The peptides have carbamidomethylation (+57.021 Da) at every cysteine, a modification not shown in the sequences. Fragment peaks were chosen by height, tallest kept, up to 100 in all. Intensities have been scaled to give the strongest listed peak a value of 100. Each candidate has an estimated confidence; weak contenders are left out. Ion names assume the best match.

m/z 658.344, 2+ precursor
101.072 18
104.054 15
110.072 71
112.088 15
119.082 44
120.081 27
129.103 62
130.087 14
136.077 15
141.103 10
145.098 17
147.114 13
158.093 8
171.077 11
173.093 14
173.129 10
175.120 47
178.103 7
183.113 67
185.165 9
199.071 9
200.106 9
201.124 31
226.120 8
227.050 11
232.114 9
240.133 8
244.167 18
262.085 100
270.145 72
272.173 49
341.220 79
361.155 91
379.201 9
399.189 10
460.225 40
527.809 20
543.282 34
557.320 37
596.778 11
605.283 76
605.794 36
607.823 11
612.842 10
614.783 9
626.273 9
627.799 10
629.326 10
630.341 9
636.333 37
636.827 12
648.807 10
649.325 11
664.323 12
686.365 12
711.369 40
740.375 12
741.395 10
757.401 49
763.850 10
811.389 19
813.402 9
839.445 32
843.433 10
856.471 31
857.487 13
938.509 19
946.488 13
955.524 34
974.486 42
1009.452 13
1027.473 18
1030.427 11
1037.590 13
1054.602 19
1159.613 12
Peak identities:
y1 +R	175.120
y2 +P	272.173
y4 +ER	557.320
y5 +E	686.365
y6 +A	757.401
y6++	379.201
y7 +V	856.471
y8 +V	955.524
y9 +V	1054.602
y9++	527.809
y10++ +C	607.823
b2 +TC	262.085
b3 +V	361.155
b4 +V	460.225
b6 +VA	630.341
y1-NH3	158.093
y6-NH3	740.375
y7-NH3	839.445
y8-NH3	938.509
y9-NH3	1037.590
b9-NH3	1027.473
imm. R-NH3	112.088
Shortlist:
* TCVVVAEERPR [0.99]
Share of listed intensity explained: 36%
Bond coverage: 9 of 10
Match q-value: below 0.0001
Order not shown by the fragments: E8-R9

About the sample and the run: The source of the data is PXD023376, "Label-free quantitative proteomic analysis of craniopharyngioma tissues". The sample originates from Homo sapiens. The sample: material: tumor tissue; clinical group: adamantinomatous craniopharyngioma. enzyme=trypsin. Instrument: Q Exactive Plus, HCD.